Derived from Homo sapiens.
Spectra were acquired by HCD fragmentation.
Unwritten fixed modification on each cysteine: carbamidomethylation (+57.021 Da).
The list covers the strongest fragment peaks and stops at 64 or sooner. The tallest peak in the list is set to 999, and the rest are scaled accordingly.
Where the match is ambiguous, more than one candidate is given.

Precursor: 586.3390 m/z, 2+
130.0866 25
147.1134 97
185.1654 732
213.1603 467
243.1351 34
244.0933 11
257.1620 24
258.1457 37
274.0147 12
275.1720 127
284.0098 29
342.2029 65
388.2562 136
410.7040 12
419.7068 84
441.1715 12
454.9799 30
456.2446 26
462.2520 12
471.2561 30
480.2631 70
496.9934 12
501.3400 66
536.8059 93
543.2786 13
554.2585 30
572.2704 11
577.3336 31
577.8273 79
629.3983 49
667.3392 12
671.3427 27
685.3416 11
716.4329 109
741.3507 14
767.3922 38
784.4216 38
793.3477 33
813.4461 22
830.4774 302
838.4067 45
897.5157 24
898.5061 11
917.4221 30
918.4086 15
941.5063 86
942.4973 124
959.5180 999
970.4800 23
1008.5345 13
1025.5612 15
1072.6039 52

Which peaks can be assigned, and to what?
{"130.0866": "y1-NH3+", "147.1134": "y1+", "185.1654": "a2+", "213.1603": "b2+", "243.1351": "internal IE", "244.0933": "internal EN", "257.1620": "y2-H2O+", "258.1457": "y2-NH3+", "275.1720": "y2+", "342.2029": "b3+", "388.2562": "y3+", "456.2446": "b4+", "471.2561": "y8-H2O++", "480.2631": "y8++", "501.3400": "y4+", "536.8059": "y9++", "543.2786": "b5+", "577.3336": "precursor-H2O++", "577.8273": "precursor-NH3++", "629.3983": "y5+", "671.3427": "b6+", "716.4329": "y6+", "767.3922": "b7-NH3+", "784.4216": "b7+", "813.4461": "y7-NH3+", "830.4774": "y7+", "941.5063": "y8-H2O+", "942.4973": "y8-NH3+", "959.5180": "y8+", "1008.5345": "b9-NH3+", "1025.5612": "b9+", "1072.6039": "y9+"}

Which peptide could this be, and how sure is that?
VIENSQIIQK, 0.99

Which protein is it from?
Exosome complex component RRP43 (EXOSC8, Q96B26), residues 112 to 121.

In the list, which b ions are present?
b2, b3, b4, b5, b6, b7 and b9.

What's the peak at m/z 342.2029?
That's b3+ at m/z 342.2029, in other words the first 3 residues (VIE), charge 1+.

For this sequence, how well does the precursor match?
Expected m/z 586.3377; deviation +2.2 ppm.